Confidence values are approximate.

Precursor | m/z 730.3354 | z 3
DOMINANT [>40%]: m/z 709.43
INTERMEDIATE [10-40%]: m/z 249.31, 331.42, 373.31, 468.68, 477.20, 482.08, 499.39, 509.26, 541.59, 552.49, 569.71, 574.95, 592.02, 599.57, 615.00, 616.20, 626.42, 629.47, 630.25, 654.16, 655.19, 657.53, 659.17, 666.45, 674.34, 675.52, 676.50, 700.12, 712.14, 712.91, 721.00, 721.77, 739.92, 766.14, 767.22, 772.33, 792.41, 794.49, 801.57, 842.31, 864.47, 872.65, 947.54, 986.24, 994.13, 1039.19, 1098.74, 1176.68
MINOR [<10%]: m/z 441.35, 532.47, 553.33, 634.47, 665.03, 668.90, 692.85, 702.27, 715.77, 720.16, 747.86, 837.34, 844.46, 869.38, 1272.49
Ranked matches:
#1 DDSQAAAIAENNNSIM(ox)SFFK (highly likely, 90%)
Explained intensity: 28%
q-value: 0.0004
From protein: Breast carcinoma-amplified sequence 1 (BCAS1, O75363)
Protein's organism: Homo sapiens
Order not shown by the fragments: D1-Q4, A9-N11, N12-I15, M16-S17, F18-K20
Assignments:
- 441.35: y3
- 552.49: y9^2
- 659.17: b7
- 675.52: y5
- 676.50: y5 M+1
- 709.43: y12^2
- 766.14: y13^2
- 772.33: b8
- 801.57: y14^2
- 837.34: y15^2
- 872.65: y16^2

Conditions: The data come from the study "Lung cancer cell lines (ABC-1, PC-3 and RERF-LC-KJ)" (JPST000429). Taxonomy: Homo sapiens. Conditions of this sample: strain: RERF-LC-KJ; material: cells; health: lung adenocarcinoma. Digestion of the proteins employed trypsin. Spectra from LTQ Orbitrap, fragmentation method CID. Low-resolution MS/MS; allow 0.5 m/z on fragment masses.